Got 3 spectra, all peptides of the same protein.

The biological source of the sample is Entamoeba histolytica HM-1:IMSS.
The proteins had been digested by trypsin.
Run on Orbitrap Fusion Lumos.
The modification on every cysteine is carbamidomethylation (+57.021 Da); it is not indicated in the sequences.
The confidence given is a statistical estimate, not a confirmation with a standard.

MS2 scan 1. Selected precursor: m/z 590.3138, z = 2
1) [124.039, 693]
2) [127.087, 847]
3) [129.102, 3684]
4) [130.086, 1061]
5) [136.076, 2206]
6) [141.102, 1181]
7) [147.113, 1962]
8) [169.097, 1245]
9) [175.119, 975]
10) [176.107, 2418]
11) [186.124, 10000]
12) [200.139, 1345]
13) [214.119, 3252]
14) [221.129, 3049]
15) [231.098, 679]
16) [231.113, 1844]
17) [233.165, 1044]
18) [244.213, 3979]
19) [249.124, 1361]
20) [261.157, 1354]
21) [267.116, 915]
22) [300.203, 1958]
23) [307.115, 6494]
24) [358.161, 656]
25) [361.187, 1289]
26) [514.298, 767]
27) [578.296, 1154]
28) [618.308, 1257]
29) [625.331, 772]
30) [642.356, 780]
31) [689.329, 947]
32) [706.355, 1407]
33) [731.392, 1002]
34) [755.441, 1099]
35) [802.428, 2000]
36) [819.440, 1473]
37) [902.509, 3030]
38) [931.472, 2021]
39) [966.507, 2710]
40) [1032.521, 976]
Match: NVFLQNGM(ox)LK - firm
Peaks accounted for: 147.113 is y1, 578.296 is y5, 706.355 is y6, 819.440 is y7, 966.507 is y8, 214.119 is b2, 361.187 is b3, 129.102 is y1-H2O, 130.086 is y1-NH3, 514.298 is y5-CH4SO, 642.356 is y6-CH4SO, 689.329 is y6-NH3, 755.441 is y7-CH4SO, 902.509 is y8-CH4SO, 186.124 is a2

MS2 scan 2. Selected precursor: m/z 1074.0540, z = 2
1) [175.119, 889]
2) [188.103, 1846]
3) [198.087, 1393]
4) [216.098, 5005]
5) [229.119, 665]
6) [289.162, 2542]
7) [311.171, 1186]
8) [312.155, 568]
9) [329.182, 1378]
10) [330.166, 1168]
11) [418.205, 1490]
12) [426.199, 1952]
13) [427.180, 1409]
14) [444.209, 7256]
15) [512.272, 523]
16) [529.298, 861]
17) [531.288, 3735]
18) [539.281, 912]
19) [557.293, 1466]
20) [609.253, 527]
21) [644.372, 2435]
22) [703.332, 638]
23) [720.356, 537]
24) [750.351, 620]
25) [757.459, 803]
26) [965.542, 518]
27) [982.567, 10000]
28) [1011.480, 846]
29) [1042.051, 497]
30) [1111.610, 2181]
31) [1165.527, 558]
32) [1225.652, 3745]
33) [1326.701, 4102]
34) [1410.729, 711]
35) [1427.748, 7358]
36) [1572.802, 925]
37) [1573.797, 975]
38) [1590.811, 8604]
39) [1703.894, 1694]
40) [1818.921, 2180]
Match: NTLDIYTTNEPQIILENR - firm
Peaks accounted for: 175.119 is y1, 289.162 is y2, 418.205 is y3, 531.288 is y4, 644.372 is y5, 757.459 is y6, 982.567 is y8, 1111.610 is y9, 1225.652 is y10, 1326.701 is y11, 1427.748 is y12, 1590.811 is y13, 1703.894 is y14, 1818.921 is y15, 216.098 is b2, 329.182 is b3, 444.209 is b4, 557.293 is b5, 720.356 is b6, 1165.527 is b10, 965.542 is y8-NH3, 1410.729 is y12-NH3, 1572.802 is y13-H2O, 1573.797 is y13-NH3, 198.087 is b2-H2O, 311.171 is b3-H2O, 312.155 is b3-NH3, 426.199 is b4-H2O, 427.180 is b4-NH3, 539.281 is b5-H2O, 703.332 is b6-NH3, 188.103 is a2, 529.298 is a5, 229.119 is internal LD, 330.166 is internal TLD

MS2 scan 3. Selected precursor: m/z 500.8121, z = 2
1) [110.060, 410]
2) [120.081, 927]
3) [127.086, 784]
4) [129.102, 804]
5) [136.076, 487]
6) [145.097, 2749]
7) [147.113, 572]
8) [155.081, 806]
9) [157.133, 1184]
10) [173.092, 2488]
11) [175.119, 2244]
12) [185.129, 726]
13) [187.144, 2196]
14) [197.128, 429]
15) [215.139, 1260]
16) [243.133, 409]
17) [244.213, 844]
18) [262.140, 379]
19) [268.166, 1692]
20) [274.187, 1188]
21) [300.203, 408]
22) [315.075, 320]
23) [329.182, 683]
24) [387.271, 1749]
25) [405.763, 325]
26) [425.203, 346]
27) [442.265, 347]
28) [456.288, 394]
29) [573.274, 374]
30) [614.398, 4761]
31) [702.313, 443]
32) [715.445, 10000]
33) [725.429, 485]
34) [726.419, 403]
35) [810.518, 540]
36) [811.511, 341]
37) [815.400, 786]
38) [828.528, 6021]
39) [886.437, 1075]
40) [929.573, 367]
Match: ATLTNLIVR - firm
Peaks accounted for: 175.119 is y1, 274.187 is y2, 387.271 is y3, 614.398 is y5, 715.445 is y6, 828.528 is y7, 929.573 is y8, 173.092 is b2, 810.518 is y7-H2O, 405.763 is y7-H2O^2, 456.288 is y8-H2O^2, 155.081 is b2-H2O, 268.166 is b3-H2O, 145.097 is a2, 187.144 is internal TL-CO, 197.128 is internal TL-H2O, 215.139 is internal TL, 329.182 is internal LTN, 442.265 is internal LTNL

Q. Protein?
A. Proteasome regulatory subunit, putative (EHI_179970, C4M648).

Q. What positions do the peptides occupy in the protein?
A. ATLTNLIVR (196-204), NVFLQNGMLK (295-304), NTLDIYTTNEPQIILENR (411-428).

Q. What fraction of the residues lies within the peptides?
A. They cover 8% of the protein, 37 of its 473 residues.